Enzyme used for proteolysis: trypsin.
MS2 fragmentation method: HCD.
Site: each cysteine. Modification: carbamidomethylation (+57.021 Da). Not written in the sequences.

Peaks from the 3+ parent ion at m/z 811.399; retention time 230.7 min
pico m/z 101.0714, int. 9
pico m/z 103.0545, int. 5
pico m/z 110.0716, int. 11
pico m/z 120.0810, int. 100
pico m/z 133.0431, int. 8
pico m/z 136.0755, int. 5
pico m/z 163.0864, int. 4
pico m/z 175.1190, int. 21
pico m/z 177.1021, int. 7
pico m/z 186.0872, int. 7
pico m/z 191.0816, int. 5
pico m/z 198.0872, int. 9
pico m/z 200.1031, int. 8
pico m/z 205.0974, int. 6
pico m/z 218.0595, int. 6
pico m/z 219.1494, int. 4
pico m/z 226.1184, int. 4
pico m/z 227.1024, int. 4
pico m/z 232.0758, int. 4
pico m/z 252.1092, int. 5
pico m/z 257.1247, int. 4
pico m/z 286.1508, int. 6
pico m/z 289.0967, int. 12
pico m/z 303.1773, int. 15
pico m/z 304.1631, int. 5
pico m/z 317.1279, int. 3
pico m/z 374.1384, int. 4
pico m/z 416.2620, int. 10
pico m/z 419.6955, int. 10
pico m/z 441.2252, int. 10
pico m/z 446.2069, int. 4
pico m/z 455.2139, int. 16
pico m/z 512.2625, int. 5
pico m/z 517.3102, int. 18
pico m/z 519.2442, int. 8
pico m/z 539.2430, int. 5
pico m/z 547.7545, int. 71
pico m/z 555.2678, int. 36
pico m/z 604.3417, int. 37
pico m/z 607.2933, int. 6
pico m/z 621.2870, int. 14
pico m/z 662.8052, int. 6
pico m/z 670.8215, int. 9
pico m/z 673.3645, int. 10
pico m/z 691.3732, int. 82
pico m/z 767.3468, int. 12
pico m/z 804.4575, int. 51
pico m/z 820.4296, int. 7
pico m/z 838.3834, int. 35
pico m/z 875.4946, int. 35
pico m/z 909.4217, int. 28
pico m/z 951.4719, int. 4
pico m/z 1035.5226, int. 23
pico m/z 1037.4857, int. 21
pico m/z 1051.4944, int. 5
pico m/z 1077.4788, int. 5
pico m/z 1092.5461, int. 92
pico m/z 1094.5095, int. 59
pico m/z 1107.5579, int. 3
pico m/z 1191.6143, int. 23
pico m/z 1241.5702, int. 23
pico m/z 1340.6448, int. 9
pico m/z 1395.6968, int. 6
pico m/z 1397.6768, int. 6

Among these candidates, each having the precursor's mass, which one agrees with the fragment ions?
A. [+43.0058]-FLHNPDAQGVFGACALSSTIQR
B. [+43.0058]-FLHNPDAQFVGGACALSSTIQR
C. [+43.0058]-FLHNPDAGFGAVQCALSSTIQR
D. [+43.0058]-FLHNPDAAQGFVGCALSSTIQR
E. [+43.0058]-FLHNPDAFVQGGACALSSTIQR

Answer D: [+43.0058]-FLHNPDAAQGFVGCALSSTIQR.

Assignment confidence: very high
Ions assigned: 101.0714 imm(Q) | 110.0716 imm(H) | 120.0810 imm(F) | 133.0431 imm(C(cam)) | 163.0864 a1 | 175.1190 y1 | 177.1021 int. GF-CO | 186.0872 int. QG | 191.0816 b1 | 200.1031 int. AQ | 205.0974 int. GF | 218.0595 int. GC | 232.0758 int. CA | 252.1092 int. HN | 257.1247 int. AQG | 289.0967 int. GCA | 303.1773 y2 | 304.1631 b2 | 317.1279 int. VGC | 416.2620 y3 | 419.6955 b7 2+ | 441.2252 b3 | 446.2069 b8-H2O 2+ | 455.2139 b8 2+ | 517.3102 y4 | 519.2442 b9 2+ | 539.2430 b10-NH3 2+ | 547.7545 b10 2+ | 555.2678 b4 | 604.3417 y5 | 621.2870 b11 2+ | 670.8215 b12 2+ | 673.3645 y6-H2O | 691.3732 y6 | 767.3468 b6 | 804.4575 y7 | 838.3834 b7 | 875.4946 y8 | 909.4217 b8 | 1035.5226 y9 | 1037.4857 b9 | 1077.4788 b10-NH3 | 1092.5461 y10 | 1094.5095 b10 | 1191.6143 y11 | 1241.5702 b11 | 1340.6448 b12 | 1395.6968 y13